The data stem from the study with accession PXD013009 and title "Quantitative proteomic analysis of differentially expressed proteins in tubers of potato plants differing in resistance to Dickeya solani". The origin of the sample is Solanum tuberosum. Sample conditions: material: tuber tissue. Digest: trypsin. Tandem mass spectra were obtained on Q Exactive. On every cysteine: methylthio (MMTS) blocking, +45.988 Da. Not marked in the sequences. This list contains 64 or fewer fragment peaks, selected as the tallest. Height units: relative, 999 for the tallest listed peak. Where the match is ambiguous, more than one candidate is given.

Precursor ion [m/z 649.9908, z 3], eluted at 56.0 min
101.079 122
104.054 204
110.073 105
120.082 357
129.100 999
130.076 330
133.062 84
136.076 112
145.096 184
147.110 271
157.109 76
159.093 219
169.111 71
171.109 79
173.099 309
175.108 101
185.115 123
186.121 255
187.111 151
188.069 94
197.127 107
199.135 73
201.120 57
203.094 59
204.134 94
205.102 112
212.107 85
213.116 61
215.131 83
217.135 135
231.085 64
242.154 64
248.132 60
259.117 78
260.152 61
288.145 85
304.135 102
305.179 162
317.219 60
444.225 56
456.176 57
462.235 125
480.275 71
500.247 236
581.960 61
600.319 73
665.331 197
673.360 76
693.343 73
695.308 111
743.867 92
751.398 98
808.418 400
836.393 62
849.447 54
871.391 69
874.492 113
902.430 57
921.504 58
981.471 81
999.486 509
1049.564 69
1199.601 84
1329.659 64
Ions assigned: y1 +K (147.110), y3 +GT (305.179), y6 +RPD (673.360), y8 +ND (902.430), y9 +P (999.486), y9²⁺ (500.247), y11 +SL (1199.601), y12²⁺ +W (693.343), y13²⁺ +T (743.867), y15³⁺ +KE (581.960), b4 (462.235), b7 +TWS (836.393), y9-H2O (981.471), b4-H2O (444.225), int PNDRPD (695.308), immonium F (120.082), immonium W (159.093)
Assignment: FGKETWSLPNDRPDGTK, 99%
Modifications: none; Chemical formula: C86H130N24O28; Theoretical neutral mass: 1946.9486 Da; Mass error: +1.0 ppm; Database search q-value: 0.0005